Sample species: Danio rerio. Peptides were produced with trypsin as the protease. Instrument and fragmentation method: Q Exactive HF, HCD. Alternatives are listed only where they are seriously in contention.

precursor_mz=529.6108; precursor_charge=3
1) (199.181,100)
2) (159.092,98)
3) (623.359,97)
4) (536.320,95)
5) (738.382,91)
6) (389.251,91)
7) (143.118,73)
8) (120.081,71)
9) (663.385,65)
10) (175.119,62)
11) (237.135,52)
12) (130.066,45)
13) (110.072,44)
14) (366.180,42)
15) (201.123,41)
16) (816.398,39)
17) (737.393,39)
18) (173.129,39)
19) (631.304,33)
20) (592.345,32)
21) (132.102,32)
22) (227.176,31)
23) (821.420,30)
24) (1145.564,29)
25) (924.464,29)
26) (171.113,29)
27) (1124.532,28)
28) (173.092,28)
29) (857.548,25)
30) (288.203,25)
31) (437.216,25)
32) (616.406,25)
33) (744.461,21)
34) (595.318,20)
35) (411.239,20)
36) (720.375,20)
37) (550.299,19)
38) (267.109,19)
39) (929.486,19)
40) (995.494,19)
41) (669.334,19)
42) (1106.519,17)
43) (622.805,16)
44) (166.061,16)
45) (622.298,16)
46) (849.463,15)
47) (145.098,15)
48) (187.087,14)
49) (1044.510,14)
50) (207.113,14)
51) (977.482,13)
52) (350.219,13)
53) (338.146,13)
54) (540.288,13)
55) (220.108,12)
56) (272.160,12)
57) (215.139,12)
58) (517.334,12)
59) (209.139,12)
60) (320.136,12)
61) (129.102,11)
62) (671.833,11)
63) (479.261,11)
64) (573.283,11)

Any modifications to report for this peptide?
Nope.

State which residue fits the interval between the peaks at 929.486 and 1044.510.
A residue mass of 115.027, that of aspartate (D), matches the observed gap of 115.024.

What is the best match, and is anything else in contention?
AVTAVTDLFEEHVR (very high)

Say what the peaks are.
{"143.118": "a2", "120.081": "immonium F", "175.119": "y1", "110.072": "immonium H", "366.180": "int. EHV", "816.398": "y6", "1145.564": "y9", "171.113": "b2", "411.239": "y3", "929.486": "y7", "669.334": "y5", "1044.510": "y8", "540.288": "y4", "272.160": "b3", "573.283": "y9(2+)"}
Apparently also in the isolation window: IIVHEAWNSFTIR (3+), giving b2 227.176, y2 288.203, y3 389.251, y4 536.320, b5 592.345, b6 663.385, y6 737.393, b7 849.463